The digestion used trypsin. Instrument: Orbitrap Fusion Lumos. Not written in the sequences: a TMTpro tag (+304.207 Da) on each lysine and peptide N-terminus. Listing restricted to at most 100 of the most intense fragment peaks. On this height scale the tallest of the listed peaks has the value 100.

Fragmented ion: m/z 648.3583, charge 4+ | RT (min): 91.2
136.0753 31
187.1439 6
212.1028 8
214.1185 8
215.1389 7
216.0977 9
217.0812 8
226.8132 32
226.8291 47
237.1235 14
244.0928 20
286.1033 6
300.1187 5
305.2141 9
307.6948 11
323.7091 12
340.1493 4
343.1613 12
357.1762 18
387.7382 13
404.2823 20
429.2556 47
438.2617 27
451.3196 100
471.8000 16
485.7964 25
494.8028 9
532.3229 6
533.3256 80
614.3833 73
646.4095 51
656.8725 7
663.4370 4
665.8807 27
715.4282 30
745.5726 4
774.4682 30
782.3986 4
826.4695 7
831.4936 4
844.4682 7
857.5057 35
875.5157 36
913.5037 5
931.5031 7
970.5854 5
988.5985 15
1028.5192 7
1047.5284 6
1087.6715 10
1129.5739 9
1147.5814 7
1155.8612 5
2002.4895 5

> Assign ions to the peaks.
451.32 (y1) | 614.38 (y2) | 307.69 (y2^2) | 715.43 (y3) | 844.47 (y4) | 931.50 (y5) | 1147.58 (y7) | 404.28 (b1) | 533.33 (b2) | 646.41 (b3) | 774.47 (b4) | 875.52 (b5) | 988.60 (b6) | 1087.67 (b7) | 826.47 (y4-H2O) | 1028.52 (y6-H2O) | 1129.57 (y7-H2O) | 857.51 (b5-H2O) | 970.59 (b6-H2O) | 187.14 (TL-CO internal) | 214.12 (VN internal) | 215.14 (TL internal) | 216.10 (NE-CO internal) | 217.08 (TD internal) | 244.09 (NE internal) | 343.16 (VNE internal) | 357.18 (NEI internal) | 136.08 (imm. Y) | 305.21 (whole tag)

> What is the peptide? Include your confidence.
VELQTLVNEITDSETYK, 99%

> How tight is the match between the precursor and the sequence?
From the calculated m/z, 648.3581, an error of +0.2 ppm follows.

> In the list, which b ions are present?
b1, b2, b3, b4, b5, b6 and b7.